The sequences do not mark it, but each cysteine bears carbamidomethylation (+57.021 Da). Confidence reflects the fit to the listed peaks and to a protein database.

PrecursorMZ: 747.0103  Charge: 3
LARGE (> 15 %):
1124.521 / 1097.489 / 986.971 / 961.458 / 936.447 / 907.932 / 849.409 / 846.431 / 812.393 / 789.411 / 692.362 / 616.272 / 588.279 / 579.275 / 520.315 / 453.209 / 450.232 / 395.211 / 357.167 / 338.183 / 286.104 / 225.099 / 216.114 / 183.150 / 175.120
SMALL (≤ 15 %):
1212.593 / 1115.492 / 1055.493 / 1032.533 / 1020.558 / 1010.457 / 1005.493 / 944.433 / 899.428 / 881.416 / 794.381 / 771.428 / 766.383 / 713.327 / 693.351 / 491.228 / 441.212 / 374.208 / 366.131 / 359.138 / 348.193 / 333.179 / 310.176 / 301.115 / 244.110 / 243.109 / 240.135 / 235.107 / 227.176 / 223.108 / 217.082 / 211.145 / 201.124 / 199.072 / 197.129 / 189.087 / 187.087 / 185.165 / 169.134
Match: SHLDYPVSESYDGPLESTSR
Confidence: near certain, 99%
Mods: none
Formula: C96H143N25O37
Monoisotopic mass: 2238.0077 Da
Explained intensity: 65%
Cleavages seen: 15 of 19
Neutral mass: 2238.009 Da
Termini: one end was not made by the enzyme
Peaks accounted for:
175.120 y1+ +R
450.232 y4+ +STS
579.275 y5+ +E
692.362 y6+ +L
789.411 y7+ +P
395.211 y7++
846.431 y8+ +G
961.458 y9+ +D
1124.521 y10+ +Y
225.099 b2+ +SH
338.183 b3+ +L
453.209 b4+ +D
616.272 b5+ +Y
713.327 b6+ +P
357.167 b6++
812.393 b7+ +V
899.428 b8+ +S
1115.492 b10+ +ES
944.433 y9-NH3+
794.381 b7-H2O+
881.416 b8-H2O+
441.212 b8-H2O++
1010.457 b9-H2O+
1097.489 b10-H2O+
588.279 a5+
169.134 PV-CO internal
183.150 PL-CO internal
189.087 ST internal
197.129 PV internal
199.072 SE-H2O internal
211.145 PL internal
217.082 SE internal
366.131 SYD internal

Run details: The runs appear to be proteomic (1 µg total) injections of what may be sand samples, possibly extracted with acetic acid. They fall into two groups (e1 and e2) with three runs each. Proteolysis was carried out with trypsin. Fragmentation | HCD.